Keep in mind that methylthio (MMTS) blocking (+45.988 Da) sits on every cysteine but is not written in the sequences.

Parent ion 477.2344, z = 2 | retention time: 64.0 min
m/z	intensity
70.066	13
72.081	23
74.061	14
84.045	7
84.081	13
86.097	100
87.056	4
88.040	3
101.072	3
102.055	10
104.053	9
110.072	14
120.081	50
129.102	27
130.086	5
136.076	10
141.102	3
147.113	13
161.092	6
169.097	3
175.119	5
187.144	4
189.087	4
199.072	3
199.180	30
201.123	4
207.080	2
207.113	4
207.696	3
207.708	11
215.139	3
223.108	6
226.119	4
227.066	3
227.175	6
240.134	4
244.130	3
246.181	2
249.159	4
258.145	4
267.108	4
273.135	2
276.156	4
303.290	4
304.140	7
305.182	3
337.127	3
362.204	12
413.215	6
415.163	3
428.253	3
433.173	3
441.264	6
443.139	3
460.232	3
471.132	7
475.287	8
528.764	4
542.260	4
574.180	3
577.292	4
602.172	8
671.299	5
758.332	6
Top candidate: EDSFLGSAK 95%
Modified residues: none
Elemental formula: C41H64N10O16
Theoretical neutral mass: 952.4502 Da
Mass error: +4.3 ppm
Matched intensity: 48%
Backbone bonds with an ion: 4 of 8
Taxon: Mus musculus
Residues the ladder does not order: E1-F4, S7-A8
Matched peaks: 147.113 = y1; 305.182 = y3; 362.204 = y4; 475.287 = y5; 129.102 = y1-H2O; 130.086 = y1-NH3; 201.123 = y2-NH3; 227.066 = b2-H2O; 102.055 = a1; 240.134 = LGS-H2O internal; 258.145 = LGS internal; 84.045 = imm(E-H2O); 84.081 = imm(K-NH3); 86.097 = imm(L/I); 88.040 = imm(D); 120.081 = imm(F)

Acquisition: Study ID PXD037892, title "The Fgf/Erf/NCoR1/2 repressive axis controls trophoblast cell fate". The biological source of the sample is Mus musculus. The study asks how Fgf/Erk signalling inhibition in mouse trophoblast stem cells turns the repressor Erf into a partner of the NCoR1/2 co-repressor complex to drive differentiation. Flag-tagged Erf or Tbl1x was pulled down from nuclear extracts of PD0325901-treated cells and interactors were identified by mass spectrometry. These two runs are Tbl1x-3xFlag pull-downs after PD treatment. Anti-FLAG M2 co-immunoprecipitation from nuclear extracts of Tbl1x-3xFlag trophoblast stem cells; on-bead trypsin/LysC digestion; nano RSLC coupled to Orbitrap Fusion Lumos or Q Exactive HF. Digest: trypsin. Tandem mass spectra were obtained by HCD.